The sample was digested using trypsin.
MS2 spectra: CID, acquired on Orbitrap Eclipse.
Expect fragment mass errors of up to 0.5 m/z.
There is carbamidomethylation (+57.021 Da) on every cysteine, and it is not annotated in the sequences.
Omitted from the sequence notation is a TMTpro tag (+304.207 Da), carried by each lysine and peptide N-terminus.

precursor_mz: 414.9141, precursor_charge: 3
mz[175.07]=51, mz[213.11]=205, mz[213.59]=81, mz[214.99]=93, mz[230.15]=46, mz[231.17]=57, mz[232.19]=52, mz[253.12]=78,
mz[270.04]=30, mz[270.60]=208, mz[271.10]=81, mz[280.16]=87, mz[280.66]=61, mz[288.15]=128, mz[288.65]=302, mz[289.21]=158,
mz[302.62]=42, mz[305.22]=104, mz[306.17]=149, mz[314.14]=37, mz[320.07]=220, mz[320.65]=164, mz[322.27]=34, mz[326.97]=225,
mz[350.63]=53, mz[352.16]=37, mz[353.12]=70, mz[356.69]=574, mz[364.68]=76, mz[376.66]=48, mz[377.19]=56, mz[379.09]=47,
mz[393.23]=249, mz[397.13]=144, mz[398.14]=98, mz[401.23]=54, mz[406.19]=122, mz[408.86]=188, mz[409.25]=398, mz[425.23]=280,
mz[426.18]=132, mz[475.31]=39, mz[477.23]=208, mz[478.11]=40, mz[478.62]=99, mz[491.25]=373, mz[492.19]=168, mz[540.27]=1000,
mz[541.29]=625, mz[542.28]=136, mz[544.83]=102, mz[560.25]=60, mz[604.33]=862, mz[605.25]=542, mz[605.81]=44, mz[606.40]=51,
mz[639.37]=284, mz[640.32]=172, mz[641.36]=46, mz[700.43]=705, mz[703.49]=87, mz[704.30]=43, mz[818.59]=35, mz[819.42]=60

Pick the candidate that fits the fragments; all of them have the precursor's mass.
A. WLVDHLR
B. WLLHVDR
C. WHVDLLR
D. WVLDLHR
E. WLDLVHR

Candidate A, WLVDHLR. For the b and y ions, the match counts are 14 for A, 7 for B, 7 for C, 10 for D and 6 for E.

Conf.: almost certain
Fragment assignments:
| m/z | ion |
|---|---|
| 175.07 | y1 |
| 288.15 | y2 |
| 425.23 | y3 |
| 213.11 | y3²⁺ |
| 540.27 | y4 |
| 270.60 | y4²⁺ |
| 639.37 | y5 |
| 320.07 | y5²⁺ |
| 376.66 | y6²⁺ |
| 491.25 | b1 |
| 604.33 | b2 |
| 703.49 | b3 |
| 818.59 | b4 |
| 409.25 | precursor-H2O³⁺ |
| 492.19 | b1 isotope |
| 704.30 | b3 isotope |